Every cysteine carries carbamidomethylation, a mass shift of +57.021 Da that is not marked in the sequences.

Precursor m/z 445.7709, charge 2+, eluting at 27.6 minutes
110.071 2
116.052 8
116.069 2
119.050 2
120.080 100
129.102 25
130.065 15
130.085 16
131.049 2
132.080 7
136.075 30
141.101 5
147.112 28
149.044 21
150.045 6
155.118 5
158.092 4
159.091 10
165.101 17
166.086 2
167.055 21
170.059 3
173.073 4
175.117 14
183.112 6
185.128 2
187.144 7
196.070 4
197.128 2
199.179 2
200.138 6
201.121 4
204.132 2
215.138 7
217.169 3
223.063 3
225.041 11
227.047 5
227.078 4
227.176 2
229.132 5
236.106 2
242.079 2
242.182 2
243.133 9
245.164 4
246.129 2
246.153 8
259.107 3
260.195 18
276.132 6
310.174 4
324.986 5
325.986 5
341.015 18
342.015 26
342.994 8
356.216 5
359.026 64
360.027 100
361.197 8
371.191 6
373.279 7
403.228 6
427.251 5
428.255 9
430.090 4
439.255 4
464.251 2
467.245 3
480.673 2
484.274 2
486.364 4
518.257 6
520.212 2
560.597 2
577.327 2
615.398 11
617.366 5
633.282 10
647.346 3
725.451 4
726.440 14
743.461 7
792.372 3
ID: FQELLLK
Conf.: 99%
Calculated mass: 889.5273 Da | Mass error: -0.1 ppm | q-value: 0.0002 | Measured neutral mass: 889.527 Da
Annotated peaks: 147.112 (y1) | 260.195 (y2) | 373.279 (y3) | 486.364 (y4) | 615.398 (y5) | 743.461 (y6) | 276.132 (b2) | 518.257 (b4) | 129.102 (y1-H2O) | 130.085 (y1-NH3) | 242.182 (y2-H2O) | 725.451 (y6-H2O) | 726.440 (y6-NH3) | 259.107 (b2-NH3) | 356.216 (internal-ELL) | 371.191 (internal-QEL) | 484.274 (internal-QELL) | 120.080 (F immonium)

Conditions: Taxonomy: Mus musculus. Recorded for this sample: extract: FFPE tissue, SDS lysis, FASP trypsin digestion. Cleavage enzyme: trypsin. MS/MS acquired on Orbitrap Exploris 480.